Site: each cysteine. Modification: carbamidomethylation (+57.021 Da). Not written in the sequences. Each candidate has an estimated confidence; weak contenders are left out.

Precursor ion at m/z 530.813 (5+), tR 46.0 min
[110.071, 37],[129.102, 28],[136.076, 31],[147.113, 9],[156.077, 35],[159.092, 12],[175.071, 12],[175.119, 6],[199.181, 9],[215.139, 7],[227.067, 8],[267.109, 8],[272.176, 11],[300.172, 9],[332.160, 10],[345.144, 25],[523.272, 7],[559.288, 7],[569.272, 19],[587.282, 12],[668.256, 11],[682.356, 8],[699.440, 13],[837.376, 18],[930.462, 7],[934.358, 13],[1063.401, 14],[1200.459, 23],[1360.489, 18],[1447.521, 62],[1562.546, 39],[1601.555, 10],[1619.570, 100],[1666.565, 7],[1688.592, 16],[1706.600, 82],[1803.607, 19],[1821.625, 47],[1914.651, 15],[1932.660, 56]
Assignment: WLEGTLEDSGDSCHEHEHSCQH
Reliability: near certain, 99%
Not ruled out: nothing close
PTMs: only the fixed ones; Monoisotopic mass: 2649.0245 Da; Intensity explained: 77%; Cleavages seen: 13 of 21; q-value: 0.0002
Ions assigned:
| m/z | ion |
|---|---|
| 110.071 | imm H |
| 156.077 | y1 |
| 159.092 | imm W |
| 215.139 | internal TL |
| 267.109 | y2-NH3 |
| 272.176 | a2 |
| 300.172 | b2 |
| 559.288 | a5 |
| 569.272 | b5-H2O |
| 587.282 | b5 |
| 668.256 | y5 |
| 682.356 | b6-H2O |
| 934.358 | y7 |
| 1063.401 | y8 |
| 1200.459 | y9 |
| 1360.489 | y10 |
| 1447.521 | y11 |
| 1562.546 | y12 |
| 1601.555 | y13-H2O |
| 1619.570 | y13 |
| 1688.592 | y14-H2O |
| 1706.600 | y14 |
| 1803.607 | y15-H2O |
| 1821.625 | y15 |
| 1932.660 | y16-H2O |

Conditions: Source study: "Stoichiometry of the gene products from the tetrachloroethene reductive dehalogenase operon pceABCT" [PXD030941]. Cell-free extracts and soluble and membrane fractions from cultures grown on H2 with tetrachloroethene were analysed by discovery shotgun proteomics. These runs guided peptide selection for a targeted, heavy-peptide quantification. Protease: trypsin. Recorded on Orbitrap Exploris 480.